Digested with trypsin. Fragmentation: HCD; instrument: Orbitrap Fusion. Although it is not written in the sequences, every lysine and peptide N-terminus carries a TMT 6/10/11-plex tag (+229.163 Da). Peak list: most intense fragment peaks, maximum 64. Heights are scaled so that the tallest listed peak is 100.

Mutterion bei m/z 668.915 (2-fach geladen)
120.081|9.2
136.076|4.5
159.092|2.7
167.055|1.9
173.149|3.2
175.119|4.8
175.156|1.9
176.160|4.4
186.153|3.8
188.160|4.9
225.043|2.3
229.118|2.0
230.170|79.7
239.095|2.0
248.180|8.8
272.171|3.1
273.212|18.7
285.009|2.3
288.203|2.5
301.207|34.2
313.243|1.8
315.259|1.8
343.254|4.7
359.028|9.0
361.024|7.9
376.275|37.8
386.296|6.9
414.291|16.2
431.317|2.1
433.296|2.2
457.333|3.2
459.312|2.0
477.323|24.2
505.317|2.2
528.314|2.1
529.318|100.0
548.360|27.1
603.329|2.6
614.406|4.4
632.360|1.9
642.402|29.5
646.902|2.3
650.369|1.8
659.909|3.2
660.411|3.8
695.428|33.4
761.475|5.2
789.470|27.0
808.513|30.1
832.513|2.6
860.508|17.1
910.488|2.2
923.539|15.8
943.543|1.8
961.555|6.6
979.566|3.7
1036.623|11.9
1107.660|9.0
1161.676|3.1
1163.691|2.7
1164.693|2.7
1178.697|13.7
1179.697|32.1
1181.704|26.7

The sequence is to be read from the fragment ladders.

The 2+ precursor at m/z 668.915 corresponds to a neutral mass of 1335.815 Da.

y-ion ladder, read starting at the C-terminus, from H2O plus a proton (19.018):
y1 376.275: +357.257 = K(+229.16)
y2 477.323: +101.048 = T
y3 548.360: +71.037 = A
y4 695.428: +147.068 = F
y5 808.513: +113.085 = L/I
y6 923.539: +115.026 = D
y7 1036.623: +113.084 = L/I
MH+ exceeds the last y ion by 300.20, corresponding to A with the terminal +229.16

b ladder (N-terminus first), start = proton (1.007):
b1 301.207: +300.200 = A with the terminal +229.16
b2 414.291: +113.084 = L/I
b3 529.318: +115.027 = D
b4 642.402: +113.084 = L/I
b5 789.470: +147.068 = F
b6 860.508: +71.038 = A
b7 961.555: +101.047 = T
Mass difference, last b ion to MH+ minus H2O: 357.26 = K(+229.16)

Record: peptide ALDIFATK, matched; mass 1335.817 Da, calculated. The ladders do not distinguish L from I.

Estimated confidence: 99%
Annotation:
| m/z | ion |
|---|---|
| 529.32 | b3 |
| 230.17 | whole tag |
| 376.28 | y1 |
| 301.21 | b1 |
| 695.43 | y4 |
| 808.51 | y5 |
| 642.40 | b4 |
| 548.36 | y3 |
| 789.47 | b5 |
| 477.32 | y2 |
| 273.21 | a1 |
| 860.51 | b6 |
| 414.29 | b2 |
| 923.54 | y6 |
| 1036.62 | y7 |
| 120.08 | F immonium |
| 386.30 | a2 |
| 961.56 | b7 |
| 761.48 | a5 |
| 614.41 | a4 |
| 660.41 | precursor-H2O²⁺ M+1 |
| 659.91 | precursor-H2O²⁺ |
| 832.51 | a6 |
| 229.12 | internal LD |
| 459.31 | y2-H2O |
| 943.54 | b7-H2O |